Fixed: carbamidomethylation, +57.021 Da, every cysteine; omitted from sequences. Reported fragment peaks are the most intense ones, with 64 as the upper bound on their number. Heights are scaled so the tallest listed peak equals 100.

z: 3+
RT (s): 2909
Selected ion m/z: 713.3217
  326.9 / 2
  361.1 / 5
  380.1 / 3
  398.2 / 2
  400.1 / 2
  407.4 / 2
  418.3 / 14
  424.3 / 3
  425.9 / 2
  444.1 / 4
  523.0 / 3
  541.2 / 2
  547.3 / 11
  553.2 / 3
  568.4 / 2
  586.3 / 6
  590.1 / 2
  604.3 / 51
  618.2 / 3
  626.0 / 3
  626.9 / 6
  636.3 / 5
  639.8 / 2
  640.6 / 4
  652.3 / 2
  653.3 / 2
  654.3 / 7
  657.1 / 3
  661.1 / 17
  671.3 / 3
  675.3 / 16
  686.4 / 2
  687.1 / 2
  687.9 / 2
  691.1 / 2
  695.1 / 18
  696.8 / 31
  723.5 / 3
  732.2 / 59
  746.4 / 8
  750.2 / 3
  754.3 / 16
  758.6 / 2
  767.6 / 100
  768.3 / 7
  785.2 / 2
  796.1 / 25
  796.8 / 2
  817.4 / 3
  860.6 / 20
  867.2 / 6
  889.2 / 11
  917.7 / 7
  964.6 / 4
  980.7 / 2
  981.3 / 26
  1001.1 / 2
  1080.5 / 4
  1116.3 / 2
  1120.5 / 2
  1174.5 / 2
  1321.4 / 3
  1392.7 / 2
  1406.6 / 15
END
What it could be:
* GPGFGGYGP[Oxidation]GSSAAAAAAAGEGGER | 35%
Peak assignments: 361.1 is y3, 418.3 is y4, 547.3 is y5, 604.3 is y6, 675.3 is y7, 746.4 is y8, 817.4 is y9, 636.3 is b7, 626.0 is b15(2+), 661.1 is b16(2+), 1392.7 is b17, 696.8 is b17(2+), 732.2 is b18(2+), 767.6 is b19(2+), 796.1 is b20(2+), 860.6 is b21(2+), 889.2 is b22(2+), 398.2 is b5-H2O, 618.2 is b7-H2O, 687.9 is b17-H2O(2+)

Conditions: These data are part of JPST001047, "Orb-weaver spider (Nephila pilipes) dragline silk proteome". Sample organism: Nephila pilipes. Sample conditions: material: dragline silk. Protein cleavage by trypsin. Run on LTQ Orbitrap. Fragment m/z values are accurate only to about 0.5.